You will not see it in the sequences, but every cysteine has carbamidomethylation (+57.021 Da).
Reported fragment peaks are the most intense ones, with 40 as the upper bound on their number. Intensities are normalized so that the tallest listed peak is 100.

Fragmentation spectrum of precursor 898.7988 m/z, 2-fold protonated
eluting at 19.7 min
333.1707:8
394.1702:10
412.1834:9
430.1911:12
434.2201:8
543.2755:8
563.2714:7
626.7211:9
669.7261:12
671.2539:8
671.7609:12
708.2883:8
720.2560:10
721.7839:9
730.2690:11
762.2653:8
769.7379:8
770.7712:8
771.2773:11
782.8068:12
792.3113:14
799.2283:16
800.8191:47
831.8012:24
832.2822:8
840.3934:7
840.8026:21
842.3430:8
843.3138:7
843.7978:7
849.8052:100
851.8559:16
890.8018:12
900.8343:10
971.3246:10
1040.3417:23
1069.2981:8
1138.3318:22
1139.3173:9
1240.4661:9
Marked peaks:
m/z 333.1707: y3 +EGK
m/z 434.2201: y4 +T
m/z 563.2714: y5 +E
m/z 730.2690: y6 +S(+79.97)
m/z 1069.2981: y9 +GS(+79.97)D
m/z 971.3246: y9-H3PO4
m/z 1138.3318: y10-H3PO4
m/z 669.7261: y12-H3PO4 2+
m/z 720.2560: y13-H3PO4 2+
m/z 770.7712: y14-H3PO4 2+
m/z 430.1911: b5-H2O
m/z 543.2755: b6-H2O
m/z 849.8052: precursor-H3PO4 2+
m/z 771.2773: y14-H3PO4 2+ 13C
Peptide: ASTTSLS(+79.97)GS(+79.97)DS(+79.97)ETEGK
Assignment confidence: possible, 45%
Other candidates: ASTTS(+79.97)LSGS(+79.97)DS(+79.97)ETEGK, possible, 45%
The peaks do not settle the modification site.
Protein match: Cap-specific mRNA (nucleoside-2'-O-)-methyltransferase 1 (CMTR1, Q8N1G2); Protein positions: 45-60; Organism: Homo sapiens

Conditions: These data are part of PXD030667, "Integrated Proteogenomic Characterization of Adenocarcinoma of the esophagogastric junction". Origin (species): Homo sapiens. Peptides were generated by digestion with trypsin. Source instrument: autoflex.